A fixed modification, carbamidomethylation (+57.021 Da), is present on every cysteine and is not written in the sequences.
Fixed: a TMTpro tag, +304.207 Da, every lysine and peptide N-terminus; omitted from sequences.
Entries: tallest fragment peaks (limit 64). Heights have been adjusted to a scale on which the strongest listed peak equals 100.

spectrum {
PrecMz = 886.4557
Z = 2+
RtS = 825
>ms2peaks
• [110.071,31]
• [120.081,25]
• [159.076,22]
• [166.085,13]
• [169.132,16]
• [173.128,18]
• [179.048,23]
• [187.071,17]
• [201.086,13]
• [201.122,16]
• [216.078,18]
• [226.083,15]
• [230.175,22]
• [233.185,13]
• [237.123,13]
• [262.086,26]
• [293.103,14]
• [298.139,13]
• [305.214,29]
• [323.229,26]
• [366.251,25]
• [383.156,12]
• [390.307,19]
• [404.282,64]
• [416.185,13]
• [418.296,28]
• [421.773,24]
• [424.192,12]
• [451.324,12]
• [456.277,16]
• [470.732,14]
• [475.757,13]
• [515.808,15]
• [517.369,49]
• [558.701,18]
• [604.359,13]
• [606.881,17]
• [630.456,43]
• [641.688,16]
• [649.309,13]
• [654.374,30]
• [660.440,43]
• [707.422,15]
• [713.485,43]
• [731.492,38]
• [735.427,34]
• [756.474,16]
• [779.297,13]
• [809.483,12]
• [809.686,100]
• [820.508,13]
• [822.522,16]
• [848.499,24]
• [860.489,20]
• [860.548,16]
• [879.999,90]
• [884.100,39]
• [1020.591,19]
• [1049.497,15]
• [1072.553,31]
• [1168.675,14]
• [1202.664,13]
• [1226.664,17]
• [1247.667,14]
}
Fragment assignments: y1+ +F = 166.09; y2+ +A = 237.12; b1+ +V = 404.28; b2+ +L = 517.37; b3+ +L = 630.46; b4+ +T = 731.49; b5+ +E = 860.55; b6+ +C = 1020.59; b4-H2O+ = 713.49; b8-H2O+ = 1202.66; imm. F = 120.08; intact tag = 305.21
Candidate sequences:
#1 VLLTECTVDAEAF (confidence 0.99)
Mods: only the fixed ones
Formula: C72[13C]7H127N15[15N]2O26S
Calculated monoisotopic mass: 1770.9034 Da
Bonds covered: 8 of 12
Source protein: Rabankyrin-5 (ANKFY1, Q9P2R3)
Protein positions: 990-1002
Organism: Homo sapiens
Precursor neutral mass: 1770.897 Da
Residues the ladder does not order: T7-E11

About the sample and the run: This sample is of Homo sapiens origin. Experimental condition: run type: fraction series; material: spinal cord tissue; extract: high-pH reversed-phase peptide fraction; fraction: 62. The proteins underwent trypsin digestion. Acquisition: HCD on Orbitrap Astral.